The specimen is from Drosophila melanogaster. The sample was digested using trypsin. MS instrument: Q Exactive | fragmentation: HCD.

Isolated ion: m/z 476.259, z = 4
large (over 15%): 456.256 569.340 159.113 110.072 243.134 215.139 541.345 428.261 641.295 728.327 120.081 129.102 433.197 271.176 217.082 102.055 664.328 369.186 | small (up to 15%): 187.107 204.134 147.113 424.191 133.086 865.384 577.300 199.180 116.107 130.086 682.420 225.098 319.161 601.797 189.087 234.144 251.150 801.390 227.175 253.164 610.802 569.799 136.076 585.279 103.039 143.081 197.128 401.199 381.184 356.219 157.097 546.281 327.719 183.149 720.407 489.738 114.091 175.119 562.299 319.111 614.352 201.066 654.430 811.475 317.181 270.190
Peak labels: 456.256 [b4]; 569.340 [b5]; 110.072 [imm H]; 243.134 [int. EI]; 215.139 [int. EI-28]; 541.345 [a5]; 428.261 [a4]; 641.295 [y5]; 728.327 [y6]; 129.102 [y1-18]; 433.197 [y7^2+]; 102.055 [imm E]; 664.328 [y6-64]; 147.113 [y1]; 424.191 [y7-18^2+]; 865.384 [y7]; 577.300 [y5-64]; 199.180 [int. IL-28]; 130.086 [y1-17]; 682.420 [b6]; 225.098 [int. HS]; 601.797 [y10-18^2+]; 234.144 [y2]; 251.150 [int. IH]; 801.390 [y7-64]; 227.175 [int. IL]; 253.164 [b2-17]; 610.802 [y10^2+]; 136.076 [imm Y]; 401.199 [y7-64^2+]; 356.219 [int. EIL]; 546.281 [y9^2+]; 489.738 [y8^2+]; 654.430 [a6]; 317.181 [y3-64]; 270.190 [b2]
Best candidate: LRGEILELIHSPYM[+15.9949]SK
Certainty: 99%
Chemical formula: C85H140N22O25S | Calculated monoisotopic mass: 1901.0081 Da | Share of listed intensity explained: 68% | Cleavages seen: 11 of 15 | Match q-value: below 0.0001 | Neutral mass: 1901.007 Da